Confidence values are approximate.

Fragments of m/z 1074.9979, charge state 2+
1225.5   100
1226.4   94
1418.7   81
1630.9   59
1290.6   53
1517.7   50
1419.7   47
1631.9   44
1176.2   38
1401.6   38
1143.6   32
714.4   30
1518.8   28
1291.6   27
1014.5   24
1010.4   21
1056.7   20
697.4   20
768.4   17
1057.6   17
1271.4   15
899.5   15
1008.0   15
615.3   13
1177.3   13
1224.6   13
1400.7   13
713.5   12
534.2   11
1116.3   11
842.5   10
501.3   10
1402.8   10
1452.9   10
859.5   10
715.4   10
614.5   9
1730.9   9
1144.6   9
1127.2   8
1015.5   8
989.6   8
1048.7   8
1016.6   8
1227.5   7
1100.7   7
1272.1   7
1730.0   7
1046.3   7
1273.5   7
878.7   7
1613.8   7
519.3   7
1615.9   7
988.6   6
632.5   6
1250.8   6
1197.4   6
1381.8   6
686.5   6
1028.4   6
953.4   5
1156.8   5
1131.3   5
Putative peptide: FGNTVLVQFEDMAYDNASK (high)
PTMs: none
Formula: C95H141N23O32S
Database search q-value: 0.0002
Source protein: Uncharacterized protein (CHLRE_06g251400v5, A8HYN3)
Location: 293-311
Species: Chlamydomonas reinhardtii
Neutral mass: 2147.981 Da
Explained peaks:
| m/z | ion |
|---|---|
| 501.3 | b5-H2O |
| 519.3 | b5 |
| 534.2 | y5 |
| 614.5 | b6-H2O |
| 615.3 | b6-NH3 |
| 632.5 | b6 |
| 697.4 | y6 |
| 713.5 | b7-H2O |
| 714.4 | b7-NH3 |
| 715.4 | b7-NH3 isotope |
| 768.4 | y7 |
| 842.5 | b8-NH3 |
| 859.5 | b8 |
| 899.5 | y8 |
| 988.6 | b9-H2O |
| 989.6 | b9-NH3 |
| 1014.5 | y9 |
| 1015.5 | y9 isotope |
| 1143.6 | y10 |
| 1144.6 | y10 isotope |
| 1250.8 | b11 |
| 1290.6 | y11 |
| 1291.6 | y11 isotope |
| 1381.8 | b12 |
| 1400.7 | y12-H2O |
| 1401.6 | y12-NH3 |
| 1402.8 | y12-NH3 isotope |
| 1418.7 | y12 |
| 1419.7 | y12 isotope |
| 1452.9 | b13 |
| 1517.7 | y13 |
| 1518.8 | y13 isotope |
| 1613.8 | y14-NH3 |
| 1615.9 | b14 |
| 1630.9 | y14 |
| 1631.9 | y14 isotope |
| 1730.0 | y15 |
| 1730.9 | b15 |

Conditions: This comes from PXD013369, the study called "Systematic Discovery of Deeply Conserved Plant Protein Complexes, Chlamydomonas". Sample species: Chlamydomonas reinhardtii. Co-fractionation mass spectrometry (CF-MS) of Chlamydomonas reinhardtii native protein extracts, used to find conserved plant protein complexes. Whole-organism extract of strain UTEX 90 was separated by size exclusion and by ion exchange chromatography. An attempted nuclear extract of the cell-wall-less strain UTEX 2337 was separated by size exclusion. Each fraction was analysed by LC-MS/MS. Recorded for this sample: run type: fraction series; strain: UTEX 2337 (cell wall-less); material: whole cells; extract: nuclear extract (CelLytic PN kit); method: size exclusion fractionation (BioSep-SEC-s4000), Orbitrap Fusion; fraction: 27. Protease used: trypsin. The fragment scans are low resolution (about ±0.5 m/z).